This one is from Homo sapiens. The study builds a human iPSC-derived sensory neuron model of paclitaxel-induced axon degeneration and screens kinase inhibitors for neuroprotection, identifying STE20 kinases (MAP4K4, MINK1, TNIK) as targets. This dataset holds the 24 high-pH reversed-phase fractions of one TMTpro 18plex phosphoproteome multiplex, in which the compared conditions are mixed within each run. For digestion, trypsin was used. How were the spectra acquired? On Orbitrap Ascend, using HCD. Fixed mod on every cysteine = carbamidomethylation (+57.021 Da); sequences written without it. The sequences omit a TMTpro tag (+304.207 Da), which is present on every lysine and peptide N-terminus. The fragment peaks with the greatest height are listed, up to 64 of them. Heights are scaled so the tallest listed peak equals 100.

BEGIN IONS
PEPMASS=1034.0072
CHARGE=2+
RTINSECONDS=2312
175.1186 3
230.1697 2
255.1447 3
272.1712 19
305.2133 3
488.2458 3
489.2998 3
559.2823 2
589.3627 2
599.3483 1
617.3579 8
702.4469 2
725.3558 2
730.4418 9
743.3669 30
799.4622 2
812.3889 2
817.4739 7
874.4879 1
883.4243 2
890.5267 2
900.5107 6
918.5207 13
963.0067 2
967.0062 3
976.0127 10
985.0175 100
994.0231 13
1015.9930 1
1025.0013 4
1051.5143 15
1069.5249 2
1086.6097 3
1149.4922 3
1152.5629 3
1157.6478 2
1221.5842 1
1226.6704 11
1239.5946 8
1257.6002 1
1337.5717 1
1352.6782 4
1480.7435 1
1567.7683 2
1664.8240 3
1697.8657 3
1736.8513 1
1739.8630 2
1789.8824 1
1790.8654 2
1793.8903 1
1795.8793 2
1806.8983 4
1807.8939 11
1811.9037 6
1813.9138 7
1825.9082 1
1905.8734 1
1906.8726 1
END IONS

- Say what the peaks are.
  175.1186 → y1+
255.1447 → y2-NH3+
272.1712 → y2+
305.2133 → tag ion
488.2458 → y4+
489.2998 → b2+
559.2823 → y5+
589.3627 → a3+
599.3483 → b3-H2O+
617.3579 → b3+
702.4469 → a4+
725.3558 → y7-H2O+
730.4418 → b4+
743.3669 → y7+
799.4622 → b5-H2O+
812.3889 → y8-H3PO4+
817.4739 → b5+
883.4243 → y9-H3PO4+
890.5267 → a6+
900.5107 → b6-H2O+
918.5207 → b6+
985.0175 → prec-H3PO4++
1025.0013 → prec-H2O++
1051.5143 → y11-H3PO4+
1086.6097 → b8+
1149.4922 → y11+
1152.5629 → y12-H3PO4+
1157.6478 → b9+
1226.6704 → b10-H3PO4+
1239.5946 → y13-H3PO4+
1337.5717 → y13+
1352.6782 → y14-H3PO4+
1480.7435 → y15-H3PO4+
1567.7683 → y16-H3PO4+
1697.8657 → b15-H3PO4+

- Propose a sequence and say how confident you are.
  PSQLSTPAAS(+79.97)PSASEPR
Probability: 0.99

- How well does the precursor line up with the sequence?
  Against the calculated m/z of 1034.0076, the error is -0.4 ppm.